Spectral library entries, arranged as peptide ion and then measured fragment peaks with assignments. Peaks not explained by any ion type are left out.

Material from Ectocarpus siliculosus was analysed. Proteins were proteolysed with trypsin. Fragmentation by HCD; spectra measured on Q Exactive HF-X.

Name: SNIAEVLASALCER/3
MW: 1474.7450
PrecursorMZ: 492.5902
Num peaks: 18
175.119 31 y1
185.055 14 b2-NH3
202.082 77 b2
300.154 21 int. AEV
315.167 28 b3
369.176 10 b4-NH3
386.197 11 b4
407.171 52 y3
498.219 12 b5-NH3
515.247 25 b5
520.255 74 y4
591.291 47 y5
597.289 18 b6-NH3
614.315 28 b6
678.321 100 y6
727.394 15 b7
749.359 80 y7
862.439 21 y8
Match probability: 99%

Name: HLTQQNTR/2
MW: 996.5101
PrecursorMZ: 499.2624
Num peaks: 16
86.097 6 imm L/I
110.072 100 imm H
112.088 5 imm R-NH3
157.109 6 y1-H2O
158.093 3 y1-NH3
175.120 27 y1
223.156 78 a2
251.151 77 b2
390.211 3 y3
518.269 5 y4
646.329 12 y5
729.368 5 y6-H2O
730.354 4 y6-NH3
747.377 83 y6
842.451 3 y7-H2O
860.461 27 y7
Match probability: 99%